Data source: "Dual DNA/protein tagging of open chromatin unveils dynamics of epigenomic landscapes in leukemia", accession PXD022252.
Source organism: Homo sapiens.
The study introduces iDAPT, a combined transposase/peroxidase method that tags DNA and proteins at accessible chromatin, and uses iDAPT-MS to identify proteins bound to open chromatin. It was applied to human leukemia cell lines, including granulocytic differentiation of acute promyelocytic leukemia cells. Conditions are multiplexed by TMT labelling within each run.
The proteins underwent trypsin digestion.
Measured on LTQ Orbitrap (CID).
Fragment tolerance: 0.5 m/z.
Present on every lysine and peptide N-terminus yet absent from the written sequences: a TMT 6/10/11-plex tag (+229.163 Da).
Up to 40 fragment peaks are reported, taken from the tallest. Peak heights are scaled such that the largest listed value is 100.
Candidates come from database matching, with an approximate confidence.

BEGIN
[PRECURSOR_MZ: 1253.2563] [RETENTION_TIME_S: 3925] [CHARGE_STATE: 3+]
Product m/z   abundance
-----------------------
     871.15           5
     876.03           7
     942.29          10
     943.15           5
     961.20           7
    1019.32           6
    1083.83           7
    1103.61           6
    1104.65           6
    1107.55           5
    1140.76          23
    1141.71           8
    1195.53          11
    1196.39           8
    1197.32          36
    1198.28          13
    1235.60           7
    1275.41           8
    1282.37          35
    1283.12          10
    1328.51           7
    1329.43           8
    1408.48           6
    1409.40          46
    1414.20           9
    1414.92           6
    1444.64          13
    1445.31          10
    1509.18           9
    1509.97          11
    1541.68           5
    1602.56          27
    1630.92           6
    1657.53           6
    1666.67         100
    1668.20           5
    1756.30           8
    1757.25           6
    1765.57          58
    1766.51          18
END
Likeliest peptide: DDQGSTVGNGDQHPLGLDEDLLGPGVAEGEGAPTPN
Certainty: 0.90
Formula: C154[13C]4H246N43[15N]O62
Calculated monoisotopic mass: 3756.7554 Da
Precursor error: -2.2 ppm
Backbone bonds with an ion: 9 of 35
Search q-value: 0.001
Protein's organism: Homo sapiens
Neutral mass: 3756.747 Da
Residues whose order the peaks leave open: D1-N9, G10-D11, Q12-L15, G16-D20, L22-G23, P24-V26, G29-N36
Interpreted peaks: 871.15 is y(9); 876.03 is b(15)^2; 942.29 is y(10); 943.15 is y(10)+i; 1103.61 is b(9); 1140.76 is b(20)^2; 1195.53 is y(13); 1196.39 is y(13)+i; 1197.32 is b(21)^2; 1235.60 is y(14)-17; 1275.41 is b(11); 1282.37 is b(23)^2; 1328.51 is y(27)^2; 1408.48 is b(26)^2; 1444.64 is b(27)^2; 1509.18 is b(28)^2; 1756.30 is b(34)-17^2 or b(34)-18^2